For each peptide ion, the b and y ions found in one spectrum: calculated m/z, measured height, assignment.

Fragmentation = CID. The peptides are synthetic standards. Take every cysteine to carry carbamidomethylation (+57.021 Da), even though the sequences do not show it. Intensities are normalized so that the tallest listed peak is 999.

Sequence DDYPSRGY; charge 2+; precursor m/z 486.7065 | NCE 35
182.081: 20 (y1); 231.061: 70 (b2); 239.103: 30 (y2); 290.148: 50 (y5^2+); 367.659: 10 (b6^2+); 371.680: 290 (y6^2+); 394.124: 360 (b3); 395.204: 70 (y3); 396.170: 20 (b7^2+); 482.236: 20 (y4);
579.289: 999 (y5); 734.310: 30 (b6); 742.352: 130 (y6); 791.332: 20 (b7)

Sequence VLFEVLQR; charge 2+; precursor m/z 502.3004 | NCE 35
175.119: 60 (y1); 213.160: 230 (b2); 303.178: 130 (y2); 360.228: 60 (b3); 396.224: 360 (y6^2+); 416.262: 200 (y3); 452.766: 70 (y7^2+); 489.271: 100 (b4); 515.330: 150 (y4); 588.339: 110 (b5);
644.373: 250 (y5); 701.423: 110 (b6); 791.441: 999 (y6); 829.482: 80 (b7); 904.525: 30 (y7)

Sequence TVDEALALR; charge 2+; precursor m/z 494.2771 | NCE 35
175.119: 38 (y1); 201.123: 226 (b2); 288.203: 75 (y2); 316.150: 57 (b3); 359.240: 170 (y3); 394.219: 19 (y7^2+); 443.753: 38 (y8^2+); 445.193: 75 (b4); 472.324: 245 (y4); 516.230: 57 (b5);
543.361: 113 (y5); 629.314: 57 (b6); 672.404: 113 (y6); 700.351: 57 (b7); 787.431: 999 (y7); 813.435: 38 (b8)

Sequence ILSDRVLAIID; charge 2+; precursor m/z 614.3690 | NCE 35
227.175: 40 (b2); 247.129: 260 (y2); 360.213: 50 (y3); 399.248: 20 (b7^2+); 400.255: 20 (y7^2+); 429.234: 20 (b4); 431.250: 120 (y4); 434.766: 80 (b8^2+); 457.769: 20 (y8^2+); 491.308: 649 (b9^2+);
501.285: 60 (y9^2+); 544.334: 30 (y5); 547.850: 829 (b10^2+); 585.336: 80 (b5); 643.403: 10 (y6); 684.404: 50 (b6); 797.488: 260 (b7); 799.504: 30 (y7); 868.525: 260 (b8); 981.609: 999 (b9);
1001.563: 70 (y9)

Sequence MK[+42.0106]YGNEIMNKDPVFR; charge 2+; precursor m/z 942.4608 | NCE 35
302.153: 30 (b2); 322.187: 20 (y2); 465.217: 30 (b3); 518.309: 999 (y4); 633.336: 100 (y5); 636.281: 10 (b5); 681.845: 10 (y11^2+); 710.356: 20 (y12^2+); 761.430: 50 (y6); 765.324: 50 (b6);
791.888: 190 (y13^2+); 875.473: 100 (y7); 876.941: 50 (y14^2+); 878.408: 100 (b7); 1006.514: 210 (y8); 1009.448: 30 (b8); 1119.598: 130 (y9); 1123.491: 20 (b9); 1248.641: 50 (y10); 1251.586: 50 (b10);
1362.683: 30 (y11); 1366.613: 819 (b11); 1419.705: 100 (y12); 1562.734: 30 (b13); 1582.768: 110 (y13); 1709.803: 30 (b14)

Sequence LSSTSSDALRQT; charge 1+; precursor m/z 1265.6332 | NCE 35
517.309: 20 (y4); 588.346: 999 (y5); 678.294: 10 (b7); 703.373: 40 (y6); 749.331: 30 (b8); 790.405: 40 (y7); 862.415: 30 (b9); 877.437: 60 (y8); 978.485: 70 (y9); 1018.516: 470 (b10);
1065.517: 90 (y10); 1146.575: 380 (b11); 1152.549: 30 (y11)

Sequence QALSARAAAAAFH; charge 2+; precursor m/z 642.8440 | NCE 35
303.145: 220 (y2); 313.187: 10 (b3); 374.182: 80 (y3); 385.219: 40 (b8^2+); 400.219: 10 (b4); 445.219: 90 (y4); 456.257: 50 (b10^2+); 471.256: 20 (b5); 491.775: 30 (b11^2+); 516.257: 100 (y5);
543.296: 60 (y11^2+); 565.309: 50 (b12^2+); 578.815: 100 (y12^2+); 587.294: 50 (y6); 658.331: 20 (y7); 769.432: 130 (b8); 814.432: 40 (y8); 840.469: 140 (b9); 885.469: 20 (y9); 911.506: 220 (b10);
972.501: 40 (y10); 982.543: 370 (b11); 1085.585: 80 (y11); 1129.611: 999 (b12); 1156.622: 10 (y12)

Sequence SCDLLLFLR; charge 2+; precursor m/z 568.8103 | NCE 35
175.119: 50 (y1); 248.070: 210 (b2); 288.203: 250 (y2); 363.097: 330 (b3); 435.271: 969 (y3); 476.181: 310 (b4); 525.294: 100 (y8^2+); 548.355: 999 (y4); 589.265: 340 (b5); 661.440: 619 (y5);
702.349: 390 (b6); 774.524: 240 (y6); 849.417: 150 (b7); 889.551: 739 (y7); 962.502: 120 (b8)

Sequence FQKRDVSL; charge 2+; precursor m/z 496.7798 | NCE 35
219.134: 300 (y2); 276.134: 380 (b2); 318.202: 110 (y3); 338.182: 110 (b5^2+); 359.216: 90 (y6^2+); 387.716: 360 (b6^2+); 404.229: 10 (b3); 423.246: 420 (y7^2+); 431.233: 559 (b7^2+); 433.229: 30 (y4);
560.330: 60 (b4); 589.330: 280 (y5); 675.357: 390 (b5); 717.425: 999 (y6); 774.426: 420 (b6); 845.484: 80 (y7); 861.458: 40 (b7)

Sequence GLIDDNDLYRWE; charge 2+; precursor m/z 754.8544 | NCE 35
284.197: 50 (b3); 334.140: 340 (y2); 399.224: 50 (b4); 490.241: 979 (y3); 514.251: 70 (b5); 555.746: 10 (y8^2+); 588.288: 140 (b10^2+); 613.260: 30 (y9^2+); 628.294: 40 (b6); 653.304: 549 (y4);
669.802: 350 (y10^2+); 681.328: 519 (b11^2+); 726.344: 130 (y11^2+); 743.321: 110 (b7); 766.388: 150 (y5); 856.405: 130 (b8); 881.415: 120 (y6); 995.458: 100 (y7); 1019.468: 290 (b9); 1110.485: 150 (y8);
1175.569: 999 (b10); 1225.512: 400 (y9); 1338.596: 30 (y10); 1361.648: 50 (b11)

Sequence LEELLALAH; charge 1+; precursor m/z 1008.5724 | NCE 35
340.198: 111 (y3); 372.177: 79 (b3); 411.235: 222 (y4); 485.261: 79 (b4); 524.319: 111 (y5); 598.345: 63 (b5); 637.403: 95 (y6); 669.382: 951 (b6); 766.446: 254 (y7); 782.466: 856 (b7);
853.503: 999 (b8); 895.488: 174 (y8)

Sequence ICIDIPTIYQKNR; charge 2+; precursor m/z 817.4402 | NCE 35
274.122: 80 (b2); 387.206: 40 (b3); 411.235: 120 (y6^2+); 417.257: 40 (y3); 461.759: 10 (y7^2+); 502.233: 260 (b4); 510.285: 70 (y8^2+); 545.315: 60 (y4); 566.827: 60 (y9^2+); 615.317: 90 (b5);
624.341: 50 (y10^2+); 673.363: 40 (b11^2+); 680.883: 120 (y11^2+); 708.379: 140 (y5); 712.370: 40 (b6); 730.384: 20 (b12^2+); 760.898: 250 (y12^2+); 922.510: 20 (y7); 926.502: 30 (b8); 1019.563: 999 (y8);
1089.565: 10 (b9); 1132.647: 170 (y9); 1247.674: 100 (y10); 1360.758: 70 (y11); 1459.761: 20 (b12)

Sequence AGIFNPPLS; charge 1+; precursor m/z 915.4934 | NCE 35
316.187: 40 (y3); 413.239: 999 (y4); 503.261: 20 (b5); 527.282: 130 (y5); 600.314: 90 (b6); 674.351: 50 (y6); 787.435: 30 (y7); 810.451: 300 (b8)